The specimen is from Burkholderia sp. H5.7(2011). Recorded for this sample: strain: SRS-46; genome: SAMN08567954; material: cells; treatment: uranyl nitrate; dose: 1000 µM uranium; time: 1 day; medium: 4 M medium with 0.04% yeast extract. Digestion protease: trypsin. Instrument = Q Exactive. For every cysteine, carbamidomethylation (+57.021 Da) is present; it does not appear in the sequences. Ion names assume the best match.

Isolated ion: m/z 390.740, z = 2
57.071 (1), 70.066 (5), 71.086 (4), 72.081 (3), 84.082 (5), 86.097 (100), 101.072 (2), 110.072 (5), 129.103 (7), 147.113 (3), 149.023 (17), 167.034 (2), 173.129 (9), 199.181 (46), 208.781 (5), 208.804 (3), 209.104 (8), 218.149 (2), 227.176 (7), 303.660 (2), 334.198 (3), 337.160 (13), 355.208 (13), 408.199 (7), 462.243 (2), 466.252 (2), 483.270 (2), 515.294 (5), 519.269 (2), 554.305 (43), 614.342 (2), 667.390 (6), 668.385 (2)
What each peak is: 86.097 imm(L/I) | 199.181 a2 | 554.305 y5 | 337.160 internal-AQH | 355.208 y3 | 209.104 internal-HA | 129.103 y1-H2O | 408.199 internal-AQHA | 227.176 b2 | 667.390 y6 | 110.072 imm(H) | 84.082 imm(K-NH3) | 147.113 y1 | 334.198 y6 2+ | 218.149 y2 | 483.270 y4 | 101.072 imm(Q)
Interpretation: LIAQHAK
Confidence in the match: 0.99
PTMs: none; Matched intensity: 81%; Observed mass: 779.465 Da